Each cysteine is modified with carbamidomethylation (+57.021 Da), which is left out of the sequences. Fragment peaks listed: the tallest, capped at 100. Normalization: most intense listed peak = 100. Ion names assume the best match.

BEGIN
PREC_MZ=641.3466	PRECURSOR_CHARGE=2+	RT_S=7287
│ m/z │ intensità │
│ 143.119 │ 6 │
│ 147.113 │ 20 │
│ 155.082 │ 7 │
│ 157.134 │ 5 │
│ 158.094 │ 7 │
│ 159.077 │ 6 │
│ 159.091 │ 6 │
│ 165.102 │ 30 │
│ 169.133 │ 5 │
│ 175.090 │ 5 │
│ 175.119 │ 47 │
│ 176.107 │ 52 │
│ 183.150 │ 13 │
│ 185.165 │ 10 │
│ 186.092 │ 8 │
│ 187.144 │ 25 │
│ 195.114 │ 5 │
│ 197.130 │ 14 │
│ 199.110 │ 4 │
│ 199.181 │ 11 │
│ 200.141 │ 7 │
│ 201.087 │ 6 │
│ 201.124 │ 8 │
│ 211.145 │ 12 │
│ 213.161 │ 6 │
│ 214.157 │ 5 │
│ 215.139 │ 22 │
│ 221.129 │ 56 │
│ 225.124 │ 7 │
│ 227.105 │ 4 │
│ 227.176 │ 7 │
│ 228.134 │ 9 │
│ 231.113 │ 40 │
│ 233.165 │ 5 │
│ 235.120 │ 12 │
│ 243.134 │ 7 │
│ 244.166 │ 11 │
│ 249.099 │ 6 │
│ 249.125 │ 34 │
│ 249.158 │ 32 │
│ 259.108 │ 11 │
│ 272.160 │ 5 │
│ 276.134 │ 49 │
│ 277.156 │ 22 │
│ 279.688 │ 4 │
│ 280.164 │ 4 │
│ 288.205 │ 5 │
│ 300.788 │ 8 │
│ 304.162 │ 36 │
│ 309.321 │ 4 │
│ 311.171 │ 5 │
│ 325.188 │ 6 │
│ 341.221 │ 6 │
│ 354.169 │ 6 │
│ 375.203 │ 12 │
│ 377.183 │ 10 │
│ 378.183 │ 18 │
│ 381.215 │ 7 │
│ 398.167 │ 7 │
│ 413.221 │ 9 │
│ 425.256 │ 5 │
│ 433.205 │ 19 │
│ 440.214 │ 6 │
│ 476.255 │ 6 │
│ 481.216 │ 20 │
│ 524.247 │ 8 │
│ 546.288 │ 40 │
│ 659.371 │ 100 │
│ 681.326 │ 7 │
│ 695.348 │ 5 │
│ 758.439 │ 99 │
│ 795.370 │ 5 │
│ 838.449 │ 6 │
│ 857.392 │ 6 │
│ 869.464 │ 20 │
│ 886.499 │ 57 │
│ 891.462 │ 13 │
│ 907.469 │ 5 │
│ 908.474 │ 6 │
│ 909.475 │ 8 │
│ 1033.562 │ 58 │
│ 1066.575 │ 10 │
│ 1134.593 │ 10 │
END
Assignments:
y1: 175.12
y2: 304.16
y3: 433.21
y4: 546.29
y5: 659.37
y6: 758.44
y7: 886.50
y8: 1033.56
y9: 1134.59
b2: 249.13
b4: 524.25
y1-NH3: 158.09
y7-NH3: 869.46
b2-H2O: 231.11
b3-H2O: 378.18
a2: 221.13
internal-VI-CO: 185.17
internal-II-CO: 199.18
internal-QV-CO: 200.14
internal-VI: 213.16
internal-IE-CO: 215.14
internal-IE-H2O: 225.12
internal-II: 227.18
internal-QV: 228.13
internal-IE: 243.13
internal-FQ: 276.13
internal-FQV: 375.20
internal-TFQ: 377.18
Best candidate: FTFQVIIEER (prob. 99%)
Mods: none; Formula: C60H92N14O17; Bonds covered: 9 of 9; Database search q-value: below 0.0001; Source protein: Interferon-induced, double-stranded RNA-activated protein kinase (Eif2ak2, Q63184); Protein positions: 40-49; Neutral mass: 1280.679 Da; Residues the ladder does not order: none

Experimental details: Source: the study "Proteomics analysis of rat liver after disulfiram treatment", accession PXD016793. The specimen is from Rattus norvegicus. Experimental condition: strain: Sprague-Dawley; material: liver; treatment: disulfiram; dose: 100 mg/kg body weight; medium: standard diet; time: 12 weeks. Enzymatic digestion was performed using trypsin. The instrument was Q Exactive, and the fragmentation method was HCD.